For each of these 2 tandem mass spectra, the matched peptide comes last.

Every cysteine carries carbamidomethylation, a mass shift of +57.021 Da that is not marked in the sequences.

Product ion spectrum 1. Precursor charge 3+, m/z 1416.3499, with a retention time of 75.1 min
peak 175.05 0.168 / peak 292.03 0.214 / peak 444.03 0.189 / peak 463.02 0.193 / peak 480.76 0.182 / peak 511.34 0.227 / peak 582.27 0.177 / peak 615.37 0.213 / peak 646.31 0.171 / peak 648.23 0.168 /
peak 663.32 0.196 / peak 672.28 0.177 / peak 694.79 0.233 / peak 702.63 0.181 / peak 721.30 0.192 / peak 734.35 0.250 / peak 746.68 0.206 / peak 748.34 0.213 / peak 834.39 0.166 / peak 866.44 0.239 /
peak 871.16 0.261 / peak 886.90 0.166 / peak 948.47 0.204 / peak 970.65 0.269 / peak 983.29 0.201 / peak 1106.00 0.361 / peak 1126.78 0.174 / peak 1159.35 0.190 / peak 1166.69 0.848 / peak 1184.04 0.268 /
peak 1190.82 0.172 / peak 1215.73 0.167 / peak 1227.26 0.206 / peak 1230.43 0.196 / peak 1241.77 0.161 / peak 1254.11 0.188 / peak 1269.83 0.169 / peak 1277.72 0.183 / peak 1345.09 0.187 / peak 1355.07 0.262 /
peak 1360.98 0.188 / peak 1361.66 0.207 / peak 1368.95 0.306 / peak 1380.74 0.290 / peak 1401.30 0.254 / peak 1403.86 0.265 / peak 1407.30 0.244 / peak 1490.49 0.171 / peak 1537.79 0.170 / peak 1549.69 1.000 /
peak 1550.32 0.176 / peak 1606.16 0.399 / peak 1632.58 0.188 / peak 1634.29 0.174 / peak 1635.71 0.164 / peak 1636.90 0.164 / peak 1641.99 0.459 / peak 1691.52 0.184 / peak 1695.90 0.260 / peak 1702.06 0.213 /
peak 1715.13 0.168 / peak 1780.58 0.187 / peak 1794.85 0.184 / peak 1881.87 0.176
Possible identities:
1. LTNTYCLVAIGGSENFYSVFEGELSDTIPVVHASIAGCR | strong, 90%
Ions assigned: y29 2+ = 1549.69, y11 = 1166.69, y31 2+ = 1641.99, y30 2+ = 1606.16, y13 = 1380.74, b21 2+ = 1184.04, y16 = 1695.90, y7 = 734.35, b7 = 866.44, y14 2+ = 748.34, b8-NH3 = 948.47, y6 = 663.32, y23 2+ = 1254.11, y37 3+ = 1345.09, y32 2+ = 1691.52, y18 = 1881.87, y6-NH3 = 646.31, y1 = 175.05

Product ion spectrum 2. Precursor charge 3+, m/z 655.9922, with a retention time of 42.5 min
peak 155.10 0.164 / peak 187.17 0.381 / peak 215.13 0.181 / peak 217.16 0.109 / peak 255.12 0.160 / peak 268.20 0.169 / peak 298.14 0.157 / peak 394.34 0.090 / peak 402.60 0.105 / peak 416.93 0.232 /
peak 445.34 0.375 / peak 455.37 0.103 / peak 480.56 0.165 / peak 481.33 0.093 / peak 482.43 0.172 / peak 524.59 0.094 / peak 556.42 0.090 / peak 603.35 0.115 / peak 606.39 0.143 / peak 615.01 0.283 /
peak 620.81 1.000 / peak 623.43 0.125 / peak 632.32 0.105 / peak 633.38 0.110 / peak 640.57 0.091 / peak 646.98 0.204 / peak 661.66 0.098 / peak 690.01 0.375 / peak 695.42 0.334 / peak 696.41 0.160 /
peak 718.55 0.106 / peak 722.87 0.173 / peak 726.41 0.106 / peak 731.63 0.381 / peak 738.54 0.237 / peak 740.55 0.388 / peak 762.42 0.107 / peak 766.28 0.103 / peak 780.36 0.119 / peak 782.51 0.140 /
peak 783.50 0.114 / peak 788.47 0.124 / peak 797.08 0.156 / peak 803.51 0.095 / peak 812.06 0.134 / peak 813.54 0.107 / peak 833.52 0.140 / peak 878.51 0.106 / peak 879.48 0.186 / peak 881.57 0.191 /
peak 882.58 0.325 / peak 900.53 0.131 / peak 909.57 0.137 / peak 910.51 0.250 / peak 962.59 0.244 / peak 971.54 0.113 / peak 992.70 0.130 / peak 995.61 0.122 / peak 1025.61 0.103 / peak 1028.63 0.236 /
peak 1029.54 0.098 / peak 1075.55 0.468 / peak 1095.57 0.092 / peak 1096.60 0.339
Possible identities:
1. KSSGAGGGSGSGGSGSGGLIGLMK | strong, 90%
Ions assigned: y7 = 731.63, b23 2+ or y23-H2O 2+ = 910.51, b18 2+ = 646.98, b11 = 833.52, y8 = 788.47

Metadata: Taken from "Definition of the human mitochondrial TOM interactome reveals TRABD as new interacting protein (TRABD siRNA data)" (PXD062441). The sample derives from Homo sapiens. Conditions of this sample: strain: HEK293 Flp-In T-REx; material: whole cell lysate; medium: SILAC DMEM high glucose with 10% dialyzed FBS; time: 72 h after siRNA transfection; silac mix: TRABD siRNA versus non-targeting siRNA. The proteins underwent trypsin digestion. Instrument: Orbitrap Ascend; fragmentation: HCD. Fragment tolerance: 0.5 m/z.